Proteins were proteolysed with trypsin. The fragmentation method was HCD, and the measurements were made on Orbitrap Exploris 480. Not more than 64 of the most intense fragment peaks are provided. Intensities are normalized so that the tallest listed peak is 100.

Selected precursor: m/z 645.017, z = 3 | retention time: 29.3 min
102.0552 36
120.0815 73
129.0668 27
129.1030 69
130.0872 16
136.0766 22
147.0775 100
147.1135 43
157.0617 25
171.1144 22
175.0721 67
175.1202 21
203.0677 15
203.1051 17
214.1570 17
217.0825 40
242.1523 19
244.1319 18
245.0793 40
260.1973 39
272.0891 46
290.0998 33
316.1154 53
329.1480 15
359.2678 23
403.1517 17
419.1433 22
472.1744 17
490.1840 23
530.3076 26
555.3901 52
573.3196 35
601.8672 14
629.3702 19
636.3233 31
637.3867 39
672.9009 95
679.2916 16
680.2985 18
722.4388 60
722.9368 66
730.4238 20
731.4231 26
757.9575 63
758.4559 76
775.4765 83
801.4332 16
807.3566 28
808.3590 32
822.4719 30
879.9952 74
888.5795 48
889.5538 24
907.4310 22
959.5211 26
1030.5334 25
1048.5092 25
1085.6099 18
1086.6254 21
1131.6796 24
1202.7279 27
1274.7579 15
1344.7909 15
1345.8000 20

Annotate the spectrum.
147.1135 = y1 +K; 260.1973 = y2 +L; 359.2678 = y3 +V; 555.3901 = y5 +PV; 775.4765 = y7 +GY; 1131.6796 = y10 +DKI; 1202.7279 = y11 +A; 601.8672 = y11^2; 637.3867 = y12^2 +A; 1344.7909 = y13 +A; 672.9009 = y13^2; 722.4388 = y14^2 +V; 757.9575 = y15^2 +A; 822.4719 = y16^2 +E; 879.9952 = y17^2 +D; 175.0721 = b2 +SS; 290.0998 = b3 +D; 419.1433 = b4 +E; 490.1840 = b5 +A; 129.1030 = y1-18; 130.0872 = y1-17; 758.4559 = y7-17; 157.0617 = b2-18; 272.0891 = b3-18; 472.1744 = b5-18; 147.0775 = a2; 171.1144 = AV internal; 203.0677 = SD internal; 217.0825 = DE-28 internal; 242.1523 = AVA internal; 244.1319 = DK internal; 245.0793 = DE internal; 316.1154 = DEA internal; 329.1480 = AAAD internal; 403.1517 = SDEA internal; 102.0552 = imm(E); 136.0766 = imm(Y); 722.9368 = y14^2 isotope; 1345.8000 = y13 isotope

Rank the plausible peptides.
  SSDEAVAAADKIGYPVVLK, 99%

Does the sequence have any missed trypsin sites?
1, located after K11.

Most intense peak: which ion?
You are looking at a2 at m/z 147.0775, which corresponds to the first 2 residues (SS), charge 1+, minus CO.

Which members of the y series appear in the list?
y1, y2, y3, y5, y7, y10, y11, y12, y13, y14, y15, y16 and y17.

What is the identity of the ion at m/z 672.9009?
That peak, m/z 672.9009, is y13^2: the last 13 residues (AAADKIGYPVVLK), charge 2+.